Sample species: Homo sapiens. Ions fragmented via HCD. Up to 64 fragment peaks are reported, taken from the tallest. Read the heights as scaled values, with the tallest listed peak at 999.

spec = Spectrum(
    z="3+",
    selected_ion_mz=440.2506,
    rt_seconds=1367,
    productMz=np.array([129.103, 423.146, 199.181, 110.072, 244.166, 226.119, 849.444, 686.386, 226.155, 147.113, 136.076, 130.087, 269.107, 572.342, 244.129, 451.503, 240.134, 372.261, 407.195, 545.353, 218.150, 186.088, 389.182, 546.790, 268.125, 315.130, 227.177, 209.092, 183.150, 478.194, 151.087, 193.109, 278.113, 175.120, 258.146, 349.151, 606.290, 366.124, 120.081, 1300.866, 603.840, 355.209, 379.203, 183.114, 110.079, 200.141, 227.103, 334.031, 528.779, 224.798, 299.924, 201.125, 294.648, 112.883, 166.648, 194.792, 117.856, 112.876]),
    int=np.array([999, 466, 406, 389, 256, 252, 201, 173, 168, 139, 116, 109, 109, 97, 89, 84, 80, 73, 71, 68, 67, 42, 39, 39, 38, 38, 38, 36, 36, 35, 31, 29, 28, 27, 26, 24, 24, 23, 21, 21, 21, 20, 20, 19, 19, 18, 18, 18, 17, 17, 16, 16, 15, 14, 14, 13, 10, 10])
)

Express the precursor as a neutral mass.
Neutral mass: 1317.730 Da; formula: (m/z − 1.00728) × 3.

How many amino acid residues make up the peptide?
It has 11 residues.

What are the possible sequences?
LLDKYNAEKPK - 99%

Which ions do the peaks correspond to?
129.10 [y1-H2O] | 199.18 [a2] | 244.17 [y2] | 849.44 [y7] | 686.39 [y6] | 226.16 [y2-H2O] | 147.11 [y1] | 136.08 [Y immonium] | 130.09 [y1-NH3] | 572.34 [y5] | 372.26 [y3] | 407.20 [DKY internal] | 546.79 [y9^2+] | 315.13 [NAE internal] | 227.18 [b2] | 478.19 [YNAE internal] | 349.15 [YNA internal]

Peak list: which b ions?
b2.

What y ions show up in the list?
y1, y2, y3, y5, y6, y7 and y9.

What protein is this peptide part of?
Catalase (CAT, P04040), residues 496 to 506.